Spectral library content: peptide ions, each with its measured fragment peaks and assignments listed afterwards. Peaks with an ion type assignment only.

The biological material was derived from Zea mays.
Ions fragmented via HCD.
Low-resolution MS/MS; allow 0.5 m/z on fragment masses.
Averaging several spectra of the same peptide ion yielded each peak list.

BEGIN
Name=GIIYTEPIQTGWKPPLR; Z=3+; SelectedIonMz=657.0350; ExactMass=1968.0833
MZ        Height    annotation
143.09    29        a2
158.11    5         y1-NH3
159.11    11        imm(W)
171.10    14        b2
175.14    15        y1
284.25    15        b3
385.34    8         y3
444.30    10        b8++
482.39    67        y4
483.36    13        y4 isotope
541.96    11        y9++
598.51    6         y10++
610.46    13        y5
611.53    6         y5 isotope
647.12    100       y11++
702.46    15        y12-H2O++
711.56    13        y12++
762.12    34        y13++
796.65    9         y6
843.72    29        y14++
853.55    26        y7
854.53    7         y7 isotope
936.58    6         y8-H2O
954.65    33        y8
955.65    8         y8 isotope
1065.61   10        y9-NH3
1082.61   24        y9
1083.72   12        y9 isotope
1195.81   8         y10
1196.79   5         y10 isotope
1292.82   26        y11
1293.84   9         y11 isotope
END
Probability correct: 99%